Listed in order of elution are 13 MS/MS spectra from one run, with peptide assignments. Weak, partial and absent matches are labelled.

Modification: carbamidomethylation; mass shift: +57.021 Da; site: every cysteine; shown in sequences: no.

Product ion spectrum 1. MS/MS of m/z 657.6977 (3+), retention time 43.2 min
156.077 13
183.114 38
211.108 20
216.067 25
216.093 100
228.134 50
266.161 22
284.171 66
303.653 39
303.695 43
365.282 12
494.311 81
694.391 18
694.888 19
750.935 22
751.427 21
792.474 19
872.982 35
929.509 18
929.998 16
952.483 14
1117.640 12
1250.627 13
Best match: LNNEINRPIN[Deamidated]GQIPLHK (fairly confident)
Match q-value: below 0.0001
What each peak is: {"b2-NH3": 211.11, "b2": 228.13, "y2-H2O": 266.16, "y2": 284.17, "y4": 494.31, "y12²⁺": 694.39, "y12²⁺ M+1": 694.89, "y13²⁺": 750.94, "y7": 792.47, "y16²⁺": 929.51, "y10": 1117.64}

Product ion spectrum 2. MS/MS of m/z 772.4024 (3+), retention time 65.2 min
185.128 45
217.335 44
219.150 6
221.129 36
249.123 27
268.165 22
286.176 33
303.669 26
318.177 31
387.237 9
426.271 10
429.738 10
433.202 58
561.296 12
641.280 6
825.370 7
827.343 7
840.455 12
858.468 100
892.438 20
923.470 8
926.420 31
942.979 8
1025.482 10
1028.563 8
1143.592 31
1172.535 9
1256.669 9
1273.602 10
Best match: ALTFVTDSSHIDAVPSIKN[Deamidated]GNK (fairly confident)
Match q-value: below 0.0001
What each peak is: {"b2": 185.13, "int(TF-CO)": 221.13, "int(TF)": 249.12, "b3-H2O": 268.17, "b3": 286.18, "y3": 318.18, "int(PSIK)": 426.27, "y8²⁺": 429.74, "y4": 433.20, "y5": 561.30, "y8-H2O": 840.46, "y8": 858.47, "y17²⁺": 892.44, "y10": 1028.56, "y11": 1143.59, "y12": 1256.67}

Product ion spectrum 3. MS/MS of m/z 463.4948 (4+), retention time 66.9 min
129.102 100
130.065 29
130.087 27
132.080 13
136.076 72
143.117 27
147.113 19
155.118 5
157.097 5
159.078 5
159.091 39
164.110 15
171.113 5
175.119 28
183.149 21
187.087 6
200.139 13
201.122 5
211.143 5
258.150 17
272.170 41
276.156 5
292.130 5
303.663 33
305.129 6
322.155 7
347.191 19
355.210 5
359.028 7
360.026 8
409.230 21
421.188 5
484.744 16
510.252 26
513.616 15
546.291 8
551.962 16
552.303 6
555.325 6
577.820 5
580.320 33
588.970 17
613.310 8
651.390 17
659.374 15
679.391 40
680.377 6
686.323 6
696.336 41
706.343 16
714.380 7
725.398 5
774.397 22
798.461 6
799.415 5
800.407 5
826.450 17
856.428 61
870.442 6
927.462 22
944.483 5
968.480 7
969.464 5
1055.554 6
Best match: VGIIRDWDAKWYAEK as its M+1 isotope (fairly confident)
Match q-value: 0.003
What each peak is: {"a2": 129.10, "y1-NH3": 130.09, "imm(Y)": 136.08, "y1": 147.11, "b2": 157.10, "imm(W)": 159.09, "y2": 276.16, "y3": 347.19, "int(WYA)": 421.19, "y4": 510.25, "b10²⁺": 577.82, "y5": 696.34}

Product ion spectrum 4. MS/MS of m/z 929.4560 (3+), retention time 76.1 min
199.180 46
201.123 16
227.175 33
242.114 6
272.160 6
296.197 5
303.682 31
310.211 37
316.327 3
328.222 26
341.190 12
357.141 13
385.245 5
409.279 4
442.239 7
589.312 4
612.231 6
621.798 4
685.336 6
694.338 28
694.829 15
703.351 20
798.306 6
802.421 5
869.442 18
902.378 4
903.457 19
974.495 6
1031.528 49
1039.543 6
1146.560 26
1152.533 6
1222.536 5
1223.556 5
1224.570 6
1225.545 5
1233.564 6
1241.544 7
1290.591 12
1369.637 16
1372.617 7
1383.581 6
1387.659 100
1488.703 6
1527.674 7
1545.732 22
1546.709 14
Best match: LLTVAGNSANNWGTPGSN[Deamidated]GATVNFTGHK (confident)
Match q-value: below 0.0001
What each peak is: {"a2": 199.18, "int(TV)": 201.12, "b2": 227.18, "int(PGS)": 242.11, "int(TVA)": 272.16, "b3-H2O": 310.21, "b3": 328.22, "y3": 341.19, "int(PGSN[Deamidated])": 357.14, "int(LTVA)": 385.25, "b4-H2O": 409.28, "y4": 442.24, "y5": 589.31, "y6-H2O": 685.34, "y14²⁺": 694.34, "y6": 703.35, "y7": 802.42, "y8": 903.46, "y9": 974.50, "y10": 1031.53, "y11": 1146.56, "y12": 1233.56, "y13": 1290.59, "y14-H2O": 1369.64, "y14": 1387.66, "y15": 1488.70, "y16": 1545.73}

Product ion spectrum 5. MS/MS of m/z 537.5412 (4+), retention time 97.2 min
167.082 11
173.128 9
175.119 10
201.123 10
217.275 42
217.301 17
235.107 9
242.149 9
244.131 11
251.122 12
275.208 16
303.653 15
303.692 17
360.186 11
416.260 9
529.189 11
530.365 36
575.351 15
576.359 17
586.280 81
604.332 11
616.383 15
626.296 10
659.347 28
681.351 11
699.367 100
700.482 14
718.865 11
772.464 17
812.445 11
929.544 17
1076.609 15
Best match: KGSSPELIQMFNN[Deamidated]GLAALKK (fairly confident); or KGSSPELIQMFN[Deamidated]NGLAALKK (doubtful)
What each peak is, assuming the first: {"int(IQ)": 242.15, "y2": 275.21, "b4": 360.19, "y5": 530.37, "b6": 586.28, "y11²⁺": 604.33, "b7-H2O": 681.35, "b7": 699.37, "y7": 700.48, "b8": 812.45, "y9": 929.54, "y10": 1076.61}

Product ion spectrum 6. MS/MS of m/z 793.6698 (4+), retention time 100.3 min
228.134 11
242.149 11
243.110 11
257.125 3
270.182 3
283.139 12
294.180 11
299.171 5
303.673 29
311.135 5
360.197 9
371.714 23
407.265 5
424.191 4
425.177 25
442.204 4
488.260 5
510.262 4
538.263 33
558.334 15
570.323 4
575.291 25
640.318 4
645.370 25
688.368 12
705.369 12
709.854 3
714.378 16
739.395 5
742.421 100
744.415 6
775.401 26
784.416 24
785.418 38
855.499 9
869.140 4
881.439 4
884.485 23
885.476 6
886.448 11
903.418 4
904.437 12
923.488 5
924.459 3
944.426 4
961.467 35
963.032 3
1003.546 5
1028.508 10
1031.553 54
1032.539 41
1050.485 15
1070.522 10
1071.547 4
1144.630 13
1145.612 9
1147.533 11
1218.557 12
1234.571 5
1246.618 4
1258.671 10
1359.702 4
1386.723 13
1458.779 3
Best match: INAENPKFNFAPSPGKVEDLFLPSGGVGLR as its M+1 isotope (fairly confident)
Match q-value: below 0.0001
What each peak is: {"b2": 228.13, "int(VGL)": 270.18, "b3": 299.17, "y8²⁺": 371.71, "y6": 558.33, "y7": 645.37, "int(PKFNFA)": 705.37, "y8": 742.42, "y9": 855.50, "y19²⁺": 963.03, "b9": 1028.51, "b11": 1246.62, "y13": 1359.70, "y14": 1458.78}

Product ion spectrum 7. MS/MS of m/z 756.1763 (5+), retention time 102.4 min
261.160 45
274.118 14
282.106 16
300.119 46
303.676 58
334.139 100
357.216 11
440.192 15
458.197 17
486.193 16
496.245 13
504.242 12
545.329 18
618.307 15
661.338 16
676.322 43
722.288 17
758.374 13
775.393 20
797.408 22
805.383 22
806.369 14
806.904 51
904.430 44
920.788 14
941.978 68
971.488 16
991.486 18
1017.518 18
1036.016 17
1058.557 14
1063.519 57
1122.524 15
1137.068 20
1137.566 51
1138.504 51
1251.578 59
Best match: IVDGYQVELPDSWFGSVGNVWETRKDHDAVEVK as its M+2 isotope (fairly confident)
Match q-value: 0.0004
What each peak is: {"int(PDS-H2O)": 282.11, "int(PDS)": 300.12, "y3-H2O": 357.22, "int(PDSW)": 486.19, "y5": 545.33, "y17³⁺": 661.34, "b6": 676.32, "y20³⁺": 758.37, "b7": 775.39, "y7": 797.41, "y13²⁺": 806.90, "b8": 904.43, "y16²⁺": 941.98, "y17²⁺": 991.49, "b9": 1017.52, "y19²⁺": 1063.52, "y20²⁺": 1137.07, "y20²⁺ M+1": 1137.57}

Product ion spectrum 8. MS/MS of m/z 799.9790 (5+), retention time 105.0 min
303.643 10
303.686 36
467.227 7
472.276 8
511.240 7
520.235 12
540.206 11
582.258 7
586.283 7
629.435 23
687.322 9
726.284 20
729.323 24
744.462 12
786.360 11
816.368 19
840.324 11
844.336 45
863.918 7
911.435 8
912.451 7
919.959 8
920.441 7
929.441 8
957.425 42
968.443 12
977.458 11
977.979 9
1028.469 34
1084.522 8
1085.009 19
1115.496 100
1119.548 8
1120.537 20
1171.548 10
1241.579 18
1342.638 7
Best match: HGESEWNKANLFTGWADVDLSEEGTQQAIDAGKLIK with a calcium ion in place of two protons (+37.947 Da) (unlocalised) (tentative)
What each peak is: {"b9²⁺": 520.24, "b5": 540.21, "y6": 629.44, "b6": 726.28, "y7": 744.46, "b14²⁺": 786.36, "b7": 840.32, "y17-NH3²⁺": 911.44, "y17²⁺": 919.96, "y18²⁺": 977.46, "y20²⁺": 1084.52, "y23²⁺": 1241.58}

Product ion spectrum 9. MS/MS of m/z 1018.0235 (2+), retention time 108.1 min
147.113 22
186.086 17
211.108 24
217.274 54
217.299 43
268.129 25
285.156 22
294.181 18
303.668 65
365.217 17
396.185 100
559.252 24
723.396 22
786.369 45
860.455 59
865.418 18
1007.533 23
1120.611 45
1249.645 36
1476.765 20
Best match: LN[Ammonia-loss]GQYNLELFHGSTIAFK (leaning)
What each peak is: {"y1": 147.11, "int(GQ)": 186.09, "b2": 211.11, "b3": 268.13, "y2": 294.18, "y3": 365.22, "b4": 396.19, "b5": 559.25, "y7": 723.40, "b7": 786.37, "y8": 860.46, "y9": 1007.53, "y10": 1120.61, "y11": 1249.65, "y13": 1476.77}

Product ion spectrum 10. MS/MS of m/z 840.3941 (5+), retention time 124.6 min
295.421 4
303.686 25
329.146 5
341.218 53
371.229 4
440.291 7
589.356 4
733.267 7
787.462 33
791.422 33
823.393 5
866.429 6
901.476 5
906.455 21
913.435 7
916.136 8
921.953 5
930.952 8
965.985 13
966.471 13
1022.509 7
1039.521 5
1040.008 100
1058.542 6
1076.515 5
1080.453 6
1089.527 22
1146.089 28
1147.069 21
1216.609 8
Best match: LDMDEEIAYIKEQMGDNSAIAQ[Deamidated]EEEKEWNPTTVELK (doubtful); or LDMDEEIAYIKEQMGDNSAIAQEEEKEWNPTTVELK as its M+1 isotope (doubtful); or LDMDEEIAYIKEQMGDN[Deamidated]SAIAQEEEKEWNPTTVELK (doubtful); or LDMDEEIAYIKEQMGDNSAIAQEEEKEWN[Deamidated]PTTVELK (doubtful)
What each peak is, assuming the first: {"y3-H2O": 371.23, "y5": 589.36, "b6": 733.27, "y7": 787.46, "y14²⁺": 866.43, "y15-H2O²⁺": 921.95, "y15²⁺": 930.95, "y16²⁺": 966.47, "y18²⁺": 1058.54, "b9": 1080.45, "y10": 1216.61}

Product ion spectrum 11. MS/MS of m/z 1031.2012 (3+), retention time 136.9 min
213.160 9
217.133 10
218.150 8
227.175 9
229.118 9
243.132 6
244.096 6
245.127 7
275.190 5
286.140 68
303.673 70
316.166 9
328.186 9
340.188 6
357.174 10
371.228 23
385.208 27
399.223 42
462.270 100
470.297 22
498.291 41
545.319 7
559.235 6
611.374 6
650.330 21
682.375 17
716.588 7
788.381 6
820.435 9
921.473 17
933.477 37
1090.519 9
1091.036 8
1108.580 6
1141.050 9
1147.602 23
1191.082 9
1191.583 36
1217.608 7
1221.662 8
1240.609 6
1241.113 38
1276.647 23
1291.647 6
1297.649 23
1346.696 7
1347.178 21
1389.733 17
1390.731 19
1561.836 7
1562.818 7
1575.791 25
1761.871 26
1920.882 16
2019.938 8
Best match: GLDIVIVTTAN[Deamidated]TDEESRELLTGLGMPFAK (leaning)
What each peak is: {"int(IV)": 213.16, "int(PF-CO)": 217.13, "y2": 218.15, "int(LL)": 227.18, "int(LD)": 229.12, "int(EL)": 243.13, "int(PF)": 245.13, "b3": 286.14, "int(PFA)": 316.17, "int(DIV)": 328.19, "a4": 371.23, "b4": 399.22, "y4": 462.27, "a5": 470.30, "b5": 498.29, "b6": 611.37, "y6": 650.33, "y8": 820.44, "y9": 921.47, "y20²⁺": 1090.52, "y21²⁺": 1141.05, "y22²⁺": 1191.58, "y23²⁺": 1241.11, "y24²⁺": 1297.65, "y25²⁺": 1347.18}

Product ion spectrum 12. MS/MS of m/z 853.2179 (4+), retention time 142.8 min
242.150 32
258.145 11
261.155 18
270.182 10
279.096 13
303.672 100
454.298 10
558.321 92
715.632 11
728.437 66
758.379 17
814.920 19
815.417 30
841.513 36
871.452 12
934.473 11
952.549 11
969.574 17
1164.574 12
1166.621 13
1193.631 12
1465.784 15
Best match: MDKQADRFGQPVAALLGSIEAQIQLGLPSIGGK as its M+1 isotope (fairly confident)
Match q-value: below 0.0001
What each peak is: {"int(QI)": 242.15, "int(LGS)": 258.15, "y3": 261.16, "y6": 558.32, "y8": 728.44, "b14²⁺": 758.38, "b15²⁺": 814.92, "b15²⁺ M+1": 815.42, "y9": 841.51, "b16²⁺": 871.45, "b18-H2O²⁺": 934.47, "y10-NH3": 952.55, "y10": 969.57, "b28-H2O²⁺": 1465.78}

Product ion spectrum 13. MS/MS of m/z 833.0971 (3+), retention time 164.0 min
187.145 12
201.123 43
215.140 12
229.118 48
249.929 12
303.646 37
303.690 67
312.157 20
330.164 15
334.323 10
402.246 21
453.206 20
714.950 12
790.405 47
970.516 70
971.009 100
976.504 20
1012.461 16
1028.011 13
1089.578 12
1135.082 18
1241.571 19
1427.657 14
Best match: VETIDPLFTAIADLSVSVSDLNR plus a sodium ion in place of a proton (+21.982 Da), site not determined (tentative)
What each peak is: {"int(TI-CO)": 187.15, "a2": 201.12, "int(TI)": 215.14, "b2": 229.12, "b3-H2O": 312.16, "b3": 330.16, "y3": 402.25, "y7": 790.41, "y18²⁺": 970.52, "y18²⁺ M+1": 971.01, "y9": 976.50, "y19²⁺": 1028.01, "y10": 1089.58, "y21²⁺": 1135.08}

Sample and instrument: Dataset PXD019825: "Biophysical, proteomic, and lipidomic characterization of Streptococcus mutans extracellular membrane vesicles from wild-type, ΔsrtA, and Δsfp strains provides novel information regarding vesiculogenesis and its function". The biological material was derived from Streptococcus mutans serotype C. Recorded for this sample: material: cytoplasmic membrane; medium: Terleckyj defined medium; genotype: wild type. Enzyme used for proteolysis: trypsin. Source instrument: Q Exactive HF.